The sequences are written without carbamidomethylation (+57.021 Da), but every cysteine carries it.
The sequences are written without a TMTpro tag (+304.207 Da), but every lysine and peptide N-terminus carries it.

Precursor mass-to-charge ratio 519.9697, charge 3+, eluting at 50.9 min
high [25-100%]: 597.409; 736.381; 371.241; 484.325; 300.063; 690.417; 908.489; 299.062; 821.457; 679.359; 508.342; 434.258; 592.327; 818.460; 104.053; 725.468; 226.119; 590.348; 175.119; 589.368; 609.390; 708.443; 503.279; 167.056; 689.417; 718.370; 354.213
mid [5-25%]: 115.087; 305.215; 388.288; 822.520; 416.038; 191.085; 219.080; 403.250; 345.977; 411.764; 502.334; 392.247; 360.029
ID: SEASGPQLLPVR
Posterior probability: 0.99
Mods: only the fixed ones | Monoisotopic mass: 1556.8847 Da | Precursor error: +1.7 ppm | Bonds covered: 9 of 11 | Measured neutral mass: 1556.887 Da
Peak annotations: 597.409 y5; 736.381 b5; 371.241 y3; 484.325 y4; 679.359 b4; 592.327 b3; 725.468 y6; 226.119 int(PQ); 175.119 y1; 708.443 y6-NH3; 503.279 b2-H2O; 718.370 b5-H2O; 354.213 y3-NH3; 305.215 whole tag; 822.520 y7; 403.250 y7-NH3 2+; 411.764 y7 2+; 392.247 b1

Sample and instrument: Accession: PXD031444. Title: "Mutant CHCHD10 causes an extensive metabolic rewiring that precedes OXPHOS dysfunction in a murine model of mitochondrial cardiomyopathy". Organism of origin: Mus musculus. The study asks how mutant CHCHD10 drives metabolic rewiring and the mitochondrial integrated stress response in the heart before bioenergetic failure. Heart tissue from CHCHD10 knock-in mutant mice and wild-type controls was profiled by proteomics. Sample details: material: heart. Digestion was done with trypsin. Acquired on Orbitrap Fusion Lumos with HCD.